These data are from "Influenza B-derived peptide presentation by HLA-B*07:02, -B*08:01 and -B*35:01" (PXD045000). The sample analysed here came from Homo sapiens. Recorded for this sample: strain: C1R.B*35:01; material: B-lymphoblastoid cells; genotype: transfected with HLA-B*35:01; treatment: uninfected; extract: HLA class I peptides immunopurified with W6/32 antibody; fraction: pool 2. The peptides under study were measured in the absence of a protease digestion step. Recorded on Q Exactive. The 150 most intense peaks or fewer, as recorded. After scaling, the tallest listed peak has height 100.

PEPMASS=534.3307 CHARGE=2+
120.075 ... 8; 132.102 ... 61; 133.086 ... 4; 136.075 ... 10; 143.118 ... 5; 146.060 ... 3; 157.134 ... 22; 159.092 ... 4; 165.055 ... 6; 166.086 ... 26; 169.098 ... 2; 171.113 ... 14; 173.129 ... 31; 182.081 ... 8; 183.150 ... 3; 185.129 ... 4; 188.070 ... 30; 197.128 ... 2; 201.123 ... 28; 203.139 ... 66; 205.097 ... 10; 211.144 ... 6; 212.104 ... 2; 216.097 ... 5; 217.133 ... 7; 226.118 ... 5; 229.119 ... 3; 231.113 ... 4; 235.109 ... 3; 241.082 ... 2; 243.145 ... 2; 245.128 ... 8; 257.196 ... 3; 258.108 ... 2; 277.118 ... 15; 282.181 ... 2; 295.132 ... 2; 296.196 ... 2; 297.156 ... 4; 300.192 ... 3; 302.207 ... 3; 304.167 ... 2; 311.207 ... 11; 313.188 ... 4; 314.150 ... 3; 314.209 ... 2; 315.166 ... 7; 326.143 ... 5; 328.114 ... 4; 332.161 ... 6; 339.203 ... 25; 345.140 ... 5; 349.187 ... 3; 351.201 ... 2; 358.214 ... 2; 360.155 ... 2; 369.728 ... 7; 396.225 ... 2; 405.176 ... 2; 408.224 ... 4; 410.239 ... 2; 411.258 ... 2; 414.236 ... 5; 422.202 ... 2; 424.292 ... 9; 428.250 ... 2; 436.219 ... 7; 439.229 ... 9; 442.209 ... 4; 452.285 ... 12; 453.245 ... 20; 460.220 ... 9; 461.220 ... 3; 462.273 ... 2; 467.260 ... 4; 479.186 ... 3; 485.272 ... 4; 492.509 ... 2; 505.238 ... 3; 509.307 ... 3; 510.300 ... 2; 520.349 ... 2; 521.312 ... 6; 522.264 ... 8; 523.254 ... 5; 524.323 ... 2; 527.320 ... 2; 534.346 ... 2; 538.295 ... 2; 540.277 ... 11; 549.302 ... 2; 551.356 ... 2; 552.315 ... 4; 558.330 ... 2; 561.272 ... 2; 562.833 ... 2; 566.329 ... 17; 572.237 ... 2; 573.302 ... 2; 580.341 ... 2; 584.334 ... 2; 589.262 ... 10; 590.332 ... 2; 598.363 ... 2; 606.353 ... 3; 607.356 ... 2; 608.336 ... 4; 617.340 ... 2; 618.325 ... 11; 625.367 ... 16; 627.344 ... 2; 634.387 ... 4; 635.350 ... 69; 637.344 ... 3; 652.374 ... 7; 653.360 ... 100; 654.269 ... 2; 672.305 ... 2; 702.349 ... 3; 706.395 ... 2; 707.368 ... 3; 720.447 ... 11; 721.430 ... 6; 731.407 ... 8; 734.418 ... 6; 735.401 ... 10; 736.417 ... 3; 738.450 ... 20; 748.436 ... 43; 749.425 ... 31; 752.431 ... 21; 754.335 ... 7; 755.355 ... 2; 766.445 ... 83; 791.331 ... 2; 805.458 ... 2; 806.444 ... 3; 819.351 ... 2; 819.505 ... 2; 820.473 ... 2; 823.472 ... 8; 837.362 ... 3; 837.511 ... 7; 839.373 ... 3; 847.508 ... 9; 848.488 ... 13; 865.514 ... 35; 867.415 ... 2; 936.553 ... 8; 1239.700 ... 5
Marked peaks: 132.102 -> y1, 203.139 -> y2, 302.207 -> y3, 211.144 -> b2, 282.181 -> b3, 339.203 -> b4, 452.285 -> b5, 566.329 -> b6, 653.360 -> b7, 766.445 -> b8, 865.514 -> b9, 936.553 -> b10, 185.129 -> y2-18, 549.302 -> b6-17, 635.350 -> b7-18, 748.436 -> b8-18, 749.425 -> b8-17, 847.508 -> b9-18, 848.488 -> b9-17, 183.150 -> a2, 311.207 -> a4, 424.292 -> a5, 625.367 -> a7, 738.450 -> a8, 143.118 -> internal GI-28, 169.098 -> internal PA, 171.113 -> internal GI, 173.129 -> internal SI-28, 201.123 -> internal SI, 226.118 -> internal PAG, 297.156 -> internal INS-18, 300.192 -> internal SIV, 315.166 -> internal INS, 414.236 -> internal NSIV, 428.250 -> internal INSI, 453.245 -> internal PAGIN, 540.277 -> internal PAGINS
Peptide: LPAGINSIVAI (confidence 99%)
Mods: none
Calculated monoisotopic mass: 1066.6386 Da
Error: +7.7 ppm
Intensity explained: 59%
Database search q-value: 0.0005
Protein match: DNA-directed RNA polymerase II subunit RPB2 (POLR2B, P30876)
Residues: 772-782
Measured neutral mass: 1066.647 Da